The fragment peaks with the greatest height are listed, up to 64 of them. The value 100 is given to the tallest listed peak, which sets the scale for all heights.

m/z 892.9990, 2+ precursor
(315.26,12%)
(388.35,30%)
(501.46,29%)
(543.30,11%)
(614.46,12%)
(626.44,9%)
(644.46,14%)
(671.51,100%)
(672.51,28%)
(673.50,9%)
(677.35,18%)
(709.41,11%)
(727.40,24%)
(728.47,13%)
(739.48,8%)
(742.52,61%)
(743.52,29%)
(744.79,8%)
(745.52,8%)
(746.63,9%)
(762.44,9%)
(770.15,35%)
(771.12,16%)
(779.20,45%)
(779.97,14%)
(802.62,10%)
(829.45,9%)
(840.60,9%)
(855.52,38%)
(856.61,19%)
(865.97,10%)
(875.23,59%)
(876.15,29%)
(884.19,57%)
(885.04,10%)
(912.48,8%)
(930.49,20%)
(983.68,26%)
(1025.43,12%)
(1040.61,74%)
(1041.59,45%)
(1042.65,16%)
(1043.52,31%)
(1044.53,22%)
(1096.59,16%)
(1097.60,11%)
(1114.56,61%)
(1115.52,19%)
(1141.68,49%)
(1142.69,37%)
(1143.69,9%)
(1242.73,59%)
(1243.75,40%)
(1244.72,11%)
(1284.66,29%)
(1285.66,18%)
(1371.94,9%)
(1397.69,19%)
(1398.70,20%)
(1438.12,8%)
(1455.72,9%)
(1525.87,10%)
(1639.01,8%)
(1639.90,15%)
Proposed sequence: LDWQTTGQLAGLLGAIK (very high)
Mods: none
Theoretical neutral mass: 1783.9832 Da
Matched intensity: 76%
Backbone bonds with an ion: 13 of 16
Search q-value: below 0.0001
Ion assignments:
(315.26,12%) n/a
(388.35,30%) y4+
(501.46,29%) y5+
(543.30,11%) b4+
(614.46,12%) y6+
(626.44,9%) b5-H2O+
(644.46,14%) b5+
(671.51,100%) y7+
(672.51,28%) y7+ isotope
(673.50,9%) n/a
(677.35,18%) n/a
(709.41,11%) n/a
(727.40,24%) b6-H2O+
(728.47,13%) b6-H2O+ isotope
(739.48,8%) n/a
(742.52,61%) y8+
(743.52,29%) y8+ isotope
(744.79,8%) n/a
(745.52,8%) n/a
(746.63,9%) n/a
(762.44,9%) n/a
(770.15,35%) n/a
(771.12,16%) n/a
(779.20,45%) y15++
(779.97,14%) n/a
(802.62,10%) n/a
(829.45,9%) n/a
(840.60,9%) n/a
(855.52,38%) y9+
(856.61,19%) y9+ isotope
(865.97,10%) n/a
(875.23,59%) n/a
(876.15,29%) n/a
(884.19,57%) prec-H2O++
(885.04,10%) n/a
(912.48,8%) b8-H2O+
(930.49,20%) b8+
(983.68,26%) y10+
(1025.43,12%) b9-H2O+
(1040.61,74%) y11+
(1041.59,45%) y11+ isotope
(1042.65,16%) n/a
(1043.52,31%) b9+
(1044.53,22%) b9+ isotope
(1096.59,16%) b10-H2O+
(1097.60,11%) b10-H2O+ isotope
(1114.56,61%) b10+
(1115.52,19%) b10+ isotope
(1141.68,49%) y12+
(1142.69,37%) y12+ isotope
(1143.69,9%) n/a
(1242.73,59%) y13+
(1243.75,40%) y13+ isotope
(1244.72,11%) n/a
(1284.66,29%) b12+
(1285.66,18%) b12+ isotope
(1371.94,9%) n/a
(1397.69,19%) b13+
(1398.70,20%) b13+ isotope
(1438.12,8%) n/a
(1455.72,9%) n/a
(1525.87,10%) b15+
(1639.01,8%) b16+
(1639.90,15%) n/a

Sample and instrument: The study's record names Bathymodiolus thermophilus and Bathymodiolus azoricus. Sample details: material: gill tissue. Protease for the digest: trypsin. Fragment tolerance: 0.5 m/z.